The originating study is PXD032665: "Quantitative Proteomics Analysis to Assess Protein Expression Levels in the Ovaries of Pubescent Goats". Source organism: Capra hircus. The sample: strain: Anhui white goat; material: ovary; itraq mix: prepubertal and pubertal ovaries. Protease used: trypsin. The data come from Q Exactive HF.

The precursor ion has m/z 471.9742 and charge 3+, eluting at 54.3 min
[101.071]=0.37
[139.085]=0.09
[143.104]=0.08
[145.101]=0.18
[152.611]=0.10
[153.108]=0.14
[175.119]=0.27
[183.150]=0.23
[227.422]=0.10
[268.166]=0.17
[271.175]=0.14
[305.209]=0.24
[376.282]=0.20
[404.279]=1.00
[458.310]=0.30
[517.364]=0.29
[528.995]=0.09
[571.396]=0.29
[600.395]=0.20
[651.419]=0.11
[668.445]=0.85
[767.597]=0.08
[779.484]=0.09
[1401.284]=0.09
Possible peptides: {"(itraq8)-VLTQPLGLLR": 0.99}
Mods: an iTRAQ 8-plex tag on the N-terminus
Monoisotopic mass: 1412.9022 Da
Mass error: -1.0 ppm
Cleavages seen: 6 of 9
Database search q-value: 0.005
Residues whose order the peaks leave open: T3-Q4, G7-L9
Fragment matches:
* 175.119 = y1
* 458.310 = y4
* 571.396 = y5
* 668.445 = y6
* 404.279 = b1
* 517.364 = b2
* 271.175 = y2-NH3
* 651.419 = y6-NH3
* 779.484 = y7-NH3
* 600.395 = b3-H2O
* 376.282 = a1
* 268.166 = int PLG
* 101.071 = immonium Q